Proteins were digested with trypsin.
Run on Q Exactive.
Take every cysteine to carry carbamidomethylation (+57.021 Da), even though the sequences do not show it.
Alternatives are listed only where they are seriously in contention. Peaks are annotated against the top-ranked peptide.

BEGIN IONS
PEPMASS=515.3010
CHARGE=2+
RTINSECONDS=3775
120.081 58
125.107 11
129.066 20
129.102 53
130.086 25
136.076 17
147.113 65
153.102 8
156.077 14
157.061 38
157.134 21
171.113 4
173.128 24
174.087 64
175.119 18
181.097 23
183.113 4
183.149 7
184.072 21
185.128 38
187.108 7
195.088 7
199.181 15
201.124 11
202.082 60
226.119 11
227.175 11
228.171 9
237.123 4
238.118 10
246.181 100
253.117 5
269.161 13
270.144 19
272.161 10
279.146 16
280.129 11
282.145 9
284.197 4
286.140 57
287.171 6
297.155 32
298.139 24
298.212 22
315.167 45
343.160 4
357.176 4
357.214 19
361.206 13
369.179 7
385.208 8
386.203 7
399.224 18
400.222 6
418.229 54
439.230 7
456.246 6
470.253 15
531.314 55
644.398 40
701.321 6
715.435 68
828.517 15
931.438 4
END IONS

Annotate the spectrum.
ion	m/z
y1-H2O	129.10
y1-NH3	130.09
y1	147.11
internal LA-CO	157.13
internal LG	171.11
internal SL-CO	173.13
a2	174.09
internal SL-H2O	183.11
b2-H2O	184.07
internal LA	185.13
internal LL-CO	199.18
internal SL	201.12
b2	202.08
internal LL	227.18
y2-H2O	228.17
y2	246.18
internal SLA	272.16
internal LLG	284.20
internal LGD	286.14
a3	287.17
b3-H2O	297.16
b3-NH3	298.14
internal LAL	298.21
b3	315.17
y3	361.21
b4-NH3	369.18
internal LGDV	385.21
b4	386.20
internal LLGD	399.22
y4-H2O	400.22
y4	418.23
y5	531.31
y6	644.40
y7	715.44
y8	828.52

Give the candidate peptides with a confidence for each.
1. NSLALLGDVK - 99%